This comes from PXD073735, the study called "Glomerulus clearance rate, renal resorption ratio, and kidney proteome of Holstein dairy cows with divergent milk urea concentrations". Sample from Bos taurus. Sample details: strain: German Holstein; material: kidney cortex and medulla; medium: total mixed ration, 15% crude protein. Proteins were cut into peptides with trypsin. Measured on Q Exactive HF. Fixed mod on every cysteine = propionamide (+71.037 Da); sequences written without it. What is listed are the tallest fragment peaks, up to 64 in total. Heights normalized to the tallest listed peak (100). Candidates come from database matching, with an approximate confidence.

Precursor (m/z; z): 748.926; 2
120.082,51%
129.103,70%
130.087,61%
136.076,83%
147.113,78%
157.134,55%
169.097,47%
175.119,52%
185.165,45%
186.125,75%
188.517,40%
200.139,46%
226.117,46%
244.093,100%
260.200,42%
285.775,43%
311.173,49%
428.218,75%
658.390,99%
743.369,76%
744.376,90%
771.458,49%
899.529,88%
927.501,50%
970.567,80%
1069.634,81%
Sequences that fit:
1) GDALAVAQLAGIQAAK (0.90)
PTMs: none
Calculated mass: 1495.8358 Da
Share of listed intensity explained: 47%
Bonds covered: 6 of 15
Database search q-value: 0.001
Neutral mass: 1495.837 Da
Order taken from the database: G1-A3, L4-A5, Q8-L9, A10-A15
Ions assigned: 129.10 -> y1-H2O, 130.09 -> y1-NH3, 147.11 -> y1, 200.14 -> y2-H2O, 244.09 -> b3, 428.22 -> b5, 658.39 -> y7, 899.53 -> y9, 970.57 -> y10, 1069.63 -> y11